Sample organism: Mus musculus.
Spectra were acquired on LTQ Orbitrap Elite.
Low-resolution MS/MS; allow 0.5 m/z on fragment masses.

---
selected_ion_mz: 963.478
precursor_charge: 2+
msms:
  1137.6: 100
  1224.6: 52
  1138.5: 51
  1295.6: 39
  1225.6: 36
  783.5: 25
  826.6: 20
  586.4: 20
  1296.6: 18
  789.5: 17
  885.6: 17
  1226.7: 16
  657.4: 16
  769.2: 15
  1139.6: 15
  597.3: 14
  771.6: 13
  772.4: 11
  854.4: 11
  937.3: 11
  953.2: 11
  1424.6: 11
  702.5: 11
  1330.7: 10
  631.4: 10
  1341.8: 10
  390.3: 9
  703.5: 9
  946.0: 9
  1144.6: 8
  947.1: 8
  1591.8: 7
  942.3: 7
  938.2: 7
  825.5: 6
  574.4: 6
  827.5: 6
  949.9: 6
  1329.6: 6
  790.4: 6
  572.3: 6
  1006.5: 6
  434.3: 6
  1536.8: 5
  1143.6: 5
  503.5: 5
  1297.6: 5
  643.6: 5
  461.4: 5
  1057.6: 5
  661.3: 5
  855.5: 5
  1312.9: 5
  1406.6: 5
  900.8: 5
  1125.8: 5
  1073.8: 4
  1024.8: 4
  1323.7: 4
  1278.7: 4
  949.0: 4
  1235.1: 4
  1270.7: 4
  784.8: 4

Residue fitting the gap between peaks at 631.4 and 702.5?
Delta = 71.1; match: alanine (A) (residue mass 71.0).

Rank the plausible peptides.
{"LYILQASPADAGEYVC[Carbamidomethyl]R": 0.99}

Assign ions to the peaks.
m/z 434.3: y3
m/z 597.3: y4
m/z 783.5: y6
m/z 854.4: y7
m/z 1137.6: y10
m/z 1224.6: y11
m/z 1295.6: y12
m/z 1536.8: y14
m/z 769.2: y14 2+
m/z 825.5: y15 2+
m/z 390.3: b3
m/z 503.5: b4
m/z 631.4: b5
m/z 702.5: b6
m/z 789.5: b7
m/z 1143.6: b11
m/z 1329.6: b13
m/z 1591.8: b15
m/z 1278.7: y12-NH3
m/z 1406.6: y13-NH3
m/z 771.6: b7-H2O
m/z 790.4: b7 13C
m/z 855.5: y7 13C
m/z 1138.5: y10 13C
m/z 1225.6: y11 13C
m/z 1296.6: y12 13C

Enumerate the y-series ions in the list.
y3, y4, y6, y7, y10, y11, y12, y14 and y15.